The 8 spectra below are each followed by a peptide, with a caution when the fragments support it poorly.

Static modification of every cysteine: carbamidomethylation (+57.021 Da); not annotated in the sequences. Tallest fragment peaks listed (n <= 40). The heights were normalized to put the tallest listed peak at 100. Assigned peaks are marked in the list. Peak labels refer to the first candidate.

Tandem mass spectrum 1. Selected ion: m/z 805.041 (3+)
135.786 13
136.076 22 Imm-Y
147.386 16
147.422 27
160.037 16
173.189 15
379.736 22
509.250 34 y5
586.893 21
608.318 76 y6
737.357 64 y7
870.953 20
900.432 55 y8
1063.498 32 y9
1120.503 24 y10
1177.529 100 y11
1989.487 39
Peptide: STLPHHM[+15.9949]VTSQGGYYEVGYGGR via the M+1 peak [fairly confident]
Organism: Trichoplusia ni
Precursor neutral mass: 2412.101 Da (M+1 peak)

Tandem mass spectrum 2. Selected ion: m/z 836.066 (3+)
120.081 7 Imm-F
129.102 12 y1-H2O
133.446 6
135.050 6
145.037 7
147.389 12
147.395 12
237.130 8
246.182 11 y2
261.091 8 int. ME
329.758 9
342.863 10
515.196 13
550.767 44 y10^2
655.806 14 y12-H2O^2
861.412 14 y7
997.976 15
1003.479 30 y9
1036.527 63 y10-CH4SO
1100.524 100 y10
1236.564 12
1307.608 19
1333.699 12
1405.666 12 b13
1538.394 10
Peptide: AAMEEFAAIKDEVPAAMM[+15.9949]EAHVK via the M+1 peak [doubtful]; alternatively AAMEEFAAIKDEVPAAM[+15.9949]MEAHVK via the M+1 peak [doubtful]
Same sequence; the site is what is uncertain.
Precursor neutral mass: 2505.176 Da (M+1 peak)

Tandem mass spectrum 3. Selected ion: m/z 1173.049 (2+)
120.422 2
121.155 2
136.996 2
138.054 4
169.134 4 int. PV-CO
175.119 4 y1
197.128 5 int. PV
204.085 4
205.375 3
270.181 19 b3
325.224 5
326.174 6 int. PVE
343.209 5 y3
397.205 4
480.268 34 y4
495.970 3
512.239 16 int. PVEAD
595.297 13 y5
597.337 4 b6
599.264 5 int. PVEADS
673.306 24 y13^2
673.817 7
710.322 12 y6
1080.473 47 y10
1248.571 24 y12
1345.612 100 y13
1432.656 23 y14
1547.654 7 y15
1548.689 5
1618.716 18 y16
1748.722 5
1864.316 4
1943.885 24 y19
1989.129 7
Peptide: VLGMPVEADSPPAPASDDDHAPR via the M+1 peak [confident]
Organism: Trichoplusia ni
Precursor neutral mass: 2344.083 Da (M+1 peak)

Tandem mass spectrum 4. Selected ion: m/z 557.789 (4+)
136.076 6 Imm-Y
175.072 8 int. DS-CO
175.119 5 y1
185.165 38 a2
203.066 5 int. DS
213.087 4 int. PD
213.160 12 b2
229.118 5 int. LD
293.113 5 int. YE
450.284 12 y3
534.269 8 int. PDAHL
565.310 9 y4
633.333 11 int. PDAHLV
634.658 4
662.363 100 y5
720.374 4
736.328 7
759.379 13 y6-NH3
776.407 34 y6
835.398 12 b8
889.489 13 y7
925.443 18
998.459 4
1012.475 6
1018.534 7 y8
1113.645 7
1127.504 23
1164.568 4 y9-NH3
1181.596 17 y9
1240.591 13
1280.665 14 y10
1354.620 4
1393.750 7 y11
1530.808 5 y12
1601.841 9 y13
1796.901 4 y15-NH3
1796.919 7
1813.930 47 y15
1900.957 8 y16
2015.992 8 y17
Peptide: VLDSPDAHLVYELNPDFKR [confident]
Organism: Trichoplusia ni
Precursor neutral mass: 2227.127 Da

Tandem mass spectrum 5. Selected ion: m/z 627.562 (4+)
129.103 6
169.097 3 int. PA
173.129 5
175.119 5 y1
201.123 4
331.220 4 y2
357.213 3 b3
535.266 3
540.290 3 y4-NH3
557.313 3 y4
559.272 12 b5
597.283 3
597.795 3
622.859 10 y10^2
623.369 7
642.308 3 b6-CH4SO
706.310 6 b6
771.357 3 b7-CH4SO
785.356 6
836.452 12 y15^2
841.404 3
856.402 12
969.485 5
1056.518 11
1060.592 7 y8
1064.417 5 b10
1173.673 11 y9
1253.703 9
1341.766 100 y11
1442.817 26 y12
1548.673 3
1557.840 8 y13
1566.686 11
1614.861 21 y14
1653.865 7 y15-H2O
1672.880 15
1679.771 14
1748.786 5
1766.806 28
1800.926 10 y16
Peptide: KVESDM[+15.9949]EGGDTPALYQVLPERR via the M+1 peak [confident]
Precursor neutral mass: 2506.219 Da (M+1 peak)

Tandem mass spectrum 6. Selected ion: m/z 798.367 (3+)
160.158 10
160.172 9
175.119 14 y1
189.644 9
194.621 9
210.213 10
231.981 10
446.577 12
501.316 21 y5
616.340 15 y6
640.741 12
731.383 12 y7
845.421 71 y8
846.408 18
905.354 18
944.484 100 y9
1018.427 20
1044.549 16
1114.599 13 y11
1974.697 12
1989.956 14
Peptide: YM[+15.9949]N[+0.9840]GHSDVIMGGAVVNDDALAAR [fairly confident]
Organism: Trichoplusia ni
Precursor neutral mass: 2392.079 Da

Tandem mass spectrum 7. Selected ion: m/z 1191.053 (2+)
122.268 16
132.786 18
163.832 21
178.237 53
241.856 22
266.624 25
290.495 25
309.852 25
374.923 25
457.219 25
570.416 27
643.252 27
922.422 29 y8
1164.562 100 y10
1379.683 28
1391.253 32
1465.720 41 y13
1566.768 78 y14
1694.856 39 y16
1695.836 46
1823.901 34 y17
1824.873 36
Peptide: ADPSWEGATSTLLESAEMTVER via the M+1 peak [fairly confident]
Organism: Trichoplusia ni
Precursor neutral mass: 2380.091 Da (M+1 peak)

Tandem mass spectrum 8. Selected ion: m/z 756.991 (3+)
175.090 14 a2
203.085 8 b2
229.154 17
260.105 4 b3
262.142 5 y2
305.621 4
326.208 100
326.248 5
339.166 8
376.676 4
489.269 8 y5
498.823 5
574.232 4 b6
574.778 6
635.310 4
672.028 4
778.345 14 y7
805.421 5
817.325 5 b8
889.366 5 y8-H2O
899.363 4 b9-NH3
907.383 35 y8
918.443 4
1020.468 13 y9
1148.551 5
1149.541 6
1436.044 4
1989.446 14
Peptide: MAGENADQVANM[+15.9949]IEECGGIDK via the M+1 peak [fairly confident]
Precursor neutral mass: 2267.951 Da (M+1 peak)

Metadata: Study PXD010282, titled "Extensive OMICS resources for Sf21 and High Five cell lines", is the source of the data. Organisms in this study: Spodoptera frugiperda and Trichoplusia ni. The sample was digested using trypsin. Note that fragments of known charge are reported as if singly charged.